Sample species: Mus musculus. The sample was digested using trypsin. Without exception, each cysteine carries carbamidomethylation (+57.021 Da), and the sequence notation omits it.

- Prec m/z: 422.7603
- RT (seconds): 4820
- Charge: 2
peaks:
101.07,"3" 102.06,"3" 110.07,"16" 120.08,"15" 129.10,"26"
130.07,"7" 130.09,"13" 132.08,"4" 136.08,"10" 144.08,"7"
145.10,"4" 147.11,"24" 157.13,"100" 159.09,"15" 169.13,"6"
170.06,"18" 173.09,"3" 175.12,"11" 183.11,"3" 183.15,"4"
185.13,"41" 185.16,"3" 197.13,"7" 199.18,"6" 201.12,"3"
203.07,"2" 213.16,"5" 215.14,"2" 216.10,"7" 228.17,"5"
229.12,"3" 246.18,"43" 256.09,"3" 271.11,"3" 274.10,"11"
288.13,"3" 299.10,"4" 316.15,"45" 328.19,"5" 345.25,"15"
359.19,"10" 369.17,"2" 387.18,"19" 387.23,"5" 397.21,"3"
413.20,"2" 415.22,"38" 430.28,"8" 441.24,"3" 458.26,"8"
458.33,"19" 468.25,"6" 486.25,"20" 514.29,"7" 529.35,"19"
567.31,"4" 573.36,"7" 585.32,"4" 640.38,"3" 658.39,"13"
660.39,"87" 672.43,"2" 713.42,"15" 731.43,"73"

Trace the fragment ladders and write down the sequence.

For the precursor at m/z 422.7603 in charge state 2+, the neutral mass is 843.506 Da.

In the y series, reading runs from the C-terminus and begins at water plus a proton (19.018):
y1 147.11: +128.09 = K
y2 246.18: +99.07 = V
y3 345.25: +99.07 = V
y4 458.33: +113.08 = L/I
y5 573.36: +115.03 = D
y6 660.39: +87.03 = S
y7 731.43: +71.04 = A
From the final y ion to the full peptide (MH+): 113.08 = L/I

Assigned peptide LASDLVVK, theoretical mass 843.507 Da. Telling L from I takes more than these masses.

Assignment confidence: almost certain
Assigned peaks:
y1	147.11
y2	246.18
y3	345.25
y4	458.33
y5	573.36
y6	660.39
y7	731.43
b2	185.13
y1-H2O	129.10
y1-NH3	130.09
y2-H2O	228.17
y7-H2O	713.42
b4-H2O	369.17
a2	157.13
internal LV-CO	185.16
internal DL-CO	201.12
internal SD	203.07
internal LV	213.16
internal DL	229.12
internal ASD-H2O	256.09
internal ASD	274.10
internal SDL	316.15
internal DLV	328.19
internal SDLV	415.22